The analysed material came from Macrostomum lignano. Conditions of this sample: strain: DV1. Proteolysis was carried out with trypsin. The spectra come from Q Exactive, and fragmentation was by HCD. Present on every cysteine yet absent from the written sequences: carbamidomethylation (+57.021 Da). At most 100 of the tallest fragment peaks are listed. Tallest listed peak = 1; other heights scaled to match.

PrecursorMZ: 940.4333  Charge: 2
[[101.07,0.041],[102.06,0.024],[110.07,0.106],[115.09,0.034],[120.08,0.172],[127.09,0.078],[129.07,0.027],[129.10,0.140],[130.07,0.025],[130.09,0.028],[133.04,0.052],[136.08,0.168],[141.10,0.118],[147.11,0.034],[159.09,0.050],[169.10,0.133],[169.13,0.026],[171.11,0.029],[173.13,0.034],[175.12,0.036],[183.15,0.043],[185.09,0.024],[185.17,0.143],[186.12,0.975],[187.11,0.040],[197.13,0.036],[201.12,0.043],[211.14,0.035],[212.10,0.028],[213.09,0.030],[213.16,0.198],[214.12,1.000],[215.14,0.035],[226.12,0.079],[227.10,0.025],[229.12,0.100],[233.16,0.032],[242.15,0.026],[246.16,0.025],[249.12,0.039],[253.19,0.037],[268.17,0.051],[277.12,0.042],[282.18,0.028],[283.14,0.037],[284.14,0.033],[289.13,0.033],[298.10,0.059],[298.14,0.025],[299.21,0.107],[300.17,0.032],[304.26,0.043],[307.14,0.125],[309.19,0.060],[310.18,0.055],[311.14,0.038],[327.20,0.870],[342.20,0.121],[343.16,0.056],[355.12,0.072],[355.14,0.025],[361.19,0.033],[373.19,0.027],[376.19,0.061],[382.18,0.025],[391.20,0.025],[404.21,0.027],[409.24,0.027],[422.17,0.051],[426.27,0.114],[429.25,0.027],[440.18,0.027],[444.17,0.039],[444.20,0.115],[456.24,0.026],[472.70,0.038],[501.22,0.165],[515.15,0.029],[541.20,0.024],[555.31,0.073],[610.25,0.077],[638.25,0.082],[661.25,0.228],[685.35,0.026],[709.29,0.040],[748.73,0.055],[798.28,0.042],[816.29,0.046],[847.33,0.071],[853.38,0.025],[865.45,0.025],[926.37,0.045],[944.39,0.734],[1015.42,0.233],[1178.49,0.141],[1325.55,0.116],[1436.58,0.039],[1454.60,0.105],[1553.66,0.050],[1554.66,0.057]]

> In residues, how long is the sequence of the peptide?
It has 15 residues.

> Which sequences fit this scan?
NVLVEFYAPWCGHCK [secure, 99%]

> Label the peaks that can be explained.
102.06,E immonium
110.07,H immonium
120.08,F immonium
129.10,y1-18
130.09,y1-17
133.04,C(cam) immonium
136.08,Y immonium
141.10,int AP-28
147.11,y1
159.09,W immonium
169.10,int AP
185.17,int VL-28
186.12,a2
201.12,int VE-28
213.16,int VL
214.12,b2
229.12,int VE
249.12,int EF-28
277.12,int EF
283.14,int FY-28
284.14,int PW
289.13,y2-18
298.10,int HC
299.21,a3
307.14,y2
309.19,b3-18
310.18,b3-17
311.14,int FY
327.20,b3
342.20,int LVE
355.12,int CGH
376.19,int VEF
382.18,int FYA
409.24,b4-17
422.17,int EFY-18
426.27,b4
440.18,int EFY
444.17,int PWC
444.20,y3
472.70,y7^2
501.22,y4
515.15,int CGHC
541.20,int WCGH
555.31,b5
638.25,int PWCGH
661.25,y5
685.35,b6-17
798.28,int PWCGHC
847.33,y6
865.45,b7
944.39,y7
1015.42,y8
1178.49,y9
1325.55,y10
1436.58,y11-18
1454.60,y11
1553.66,y12
1554.66,y12+i

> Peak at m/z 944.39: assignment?
m/z 944.39 is identified as y7, representing the last 7 residues (PWCGHCK), charge 1+.

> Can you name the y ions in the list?
y1, y2, y3, y4, y5, y6, y7, y8, y9, y10, y11 and y12.

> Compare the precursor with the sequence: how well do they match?
theoretical_mz=940.4345; error=-1.3 ppm.

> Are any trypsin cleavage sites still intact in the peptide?
No missed sites.